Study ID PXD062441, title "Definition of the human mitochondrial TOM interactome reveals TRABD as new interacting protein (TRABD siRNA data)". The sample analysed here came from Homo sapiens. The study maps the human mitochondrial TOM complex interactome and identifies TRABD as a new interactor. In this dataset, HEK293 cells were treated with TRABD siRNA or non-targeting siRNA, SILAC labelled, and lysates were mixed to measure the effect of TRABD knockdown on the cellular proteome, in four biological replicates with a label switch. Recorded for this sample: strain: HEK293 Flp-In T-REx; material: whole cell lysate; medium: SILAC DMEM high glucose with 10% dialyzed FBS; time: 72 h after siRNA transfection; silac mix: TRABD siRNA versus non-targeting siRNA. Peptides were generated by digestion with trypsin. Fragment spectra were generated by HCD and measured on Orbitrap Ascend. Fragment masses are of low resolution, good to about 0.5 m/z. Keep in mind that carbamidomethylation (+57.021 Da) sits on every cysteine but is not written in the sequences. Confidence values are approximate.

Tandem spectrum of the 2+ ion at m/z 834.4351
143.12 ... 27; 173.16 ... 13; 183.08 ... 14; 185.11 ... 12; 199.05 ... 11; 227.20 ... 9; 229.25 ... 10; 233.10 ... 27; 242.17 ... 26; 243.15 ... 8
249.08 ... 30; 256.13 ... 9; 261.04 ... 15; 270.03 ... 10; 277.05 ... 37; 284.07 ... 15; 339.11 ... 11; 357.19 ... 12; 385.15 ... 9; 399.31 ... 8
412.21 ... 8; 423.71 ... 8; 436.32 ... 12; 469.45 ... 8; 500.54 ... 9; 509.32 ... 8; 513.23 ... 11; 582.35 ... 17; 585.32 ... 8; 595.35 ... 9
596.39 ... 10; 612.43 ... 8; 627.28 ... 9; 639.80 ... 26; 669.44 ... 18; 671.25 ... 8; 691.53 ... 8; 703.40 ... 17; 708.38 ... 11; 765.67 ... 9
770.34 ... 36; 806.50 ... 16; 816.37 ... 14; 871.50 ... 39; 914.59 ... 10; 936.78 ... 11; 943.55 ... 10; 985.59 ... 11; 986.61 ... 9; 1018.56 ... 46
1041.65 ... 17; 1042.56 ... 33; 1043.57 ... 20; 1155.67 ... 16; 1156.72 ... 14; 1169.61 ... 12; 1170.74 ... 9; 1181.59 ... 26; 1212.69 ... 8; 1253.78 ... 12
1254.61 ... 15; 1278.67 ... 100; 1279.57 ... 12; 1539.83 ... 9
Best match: FEIPYFTTSGIQVR(+10) (very high)
Mods: a heavy SILAC label on R14
Formula: C72[13C]6H116N14[15N]4O22
Theoretical neutral mass: 1666.8594 Da
Error: -2.3 ppm
Matched intensity: 42%
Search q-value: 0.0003
Organism: Homo sapiens
Neutral mass: 1666.856 Da
Fragment annotation:
mz,ion
1278.67,y_11
1018.56,y_9
871.50,y_8
277.05,b_2
770.34,y_7
249.08,a_2
639.80,y_11++
1181.59,y_10
669.44,y_6
582.35,y_5
284.07,y_2
185.11,y_1
436.32,y_8++
1279.57,y_11 isotope
412.21,y_3